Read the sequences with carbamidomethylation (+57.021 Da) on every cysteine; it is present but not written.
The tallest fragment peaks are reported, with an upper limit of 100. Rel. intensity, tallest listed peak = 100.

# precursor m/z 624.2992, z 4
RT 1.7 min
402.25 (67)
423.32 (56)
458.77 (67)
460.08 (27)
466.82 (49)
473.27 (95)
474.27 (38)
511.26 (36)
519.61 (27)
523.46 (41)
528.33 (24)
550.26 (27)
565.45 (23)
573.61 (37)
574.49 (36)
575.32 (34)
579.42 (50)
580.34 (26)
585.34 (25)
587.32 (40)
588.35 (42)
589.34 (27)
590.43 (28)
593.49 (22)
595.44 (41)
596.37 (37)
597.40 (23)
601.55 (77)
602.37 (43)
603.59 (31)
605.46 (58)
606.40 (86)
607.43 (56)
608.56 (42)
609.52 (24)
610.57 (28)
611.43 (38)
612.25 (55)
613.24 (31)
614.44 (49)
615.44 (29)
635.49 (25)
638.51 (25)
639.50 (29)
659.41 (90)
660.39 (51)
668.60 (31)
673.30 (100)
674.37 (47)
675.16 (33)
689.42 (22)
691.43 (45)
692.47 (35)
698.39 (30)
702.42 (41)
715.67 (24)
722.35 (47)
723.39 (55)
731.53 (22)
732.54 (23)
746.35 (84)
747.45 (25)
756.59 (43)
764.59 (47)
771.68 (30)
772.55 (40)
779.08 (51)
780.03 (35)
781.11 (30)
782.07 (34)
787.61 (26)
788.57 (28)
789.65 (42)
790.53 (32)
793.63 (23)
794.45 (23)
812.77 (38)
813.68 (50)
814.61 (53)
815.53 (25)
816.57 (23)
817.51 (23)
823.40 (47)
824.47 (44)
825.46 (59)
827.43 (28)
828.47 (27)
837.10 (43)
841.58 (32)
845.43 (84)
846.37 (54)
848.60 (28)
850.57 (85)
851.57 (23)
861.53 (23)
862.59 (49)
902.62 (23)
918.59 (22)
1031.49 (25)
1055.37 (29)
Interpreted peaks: 402.25 is y3 +LNR; 473.27 is y4 +A; 691.43 is y5 +W(diox); 639.50 is y10^2; 732.54 is y11^2 +W; 825.46 is y13^2 +AD; 746.35 is b7; 845.43 is b8 +V; 1031.49 is b10 +AD; 782.07 is b14^2; 902.62 is b16^2 +QI; 827.43 is b8-H2O; 474.27 is y4 iso1; 747.45 is b7 iso1; 846.37 is b8 iso1
Suggested sequence: YPETAALVADWTDEQIW(diox)ALNR - favoured, 80%; else YPETAALVADW(diox)TDEQIWALNR - outside chance, 5%
The site of the modification is ambiguous.
Observed mass: 2493.168 Da

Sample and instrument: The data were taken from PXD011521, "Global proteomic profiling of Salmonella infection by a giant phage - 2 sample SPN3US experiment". The digesting enzyme was trypsin. The mass spectrometer was LTQ Orbitrap Velos. Fragment m/z values are accurate only to about 0.5.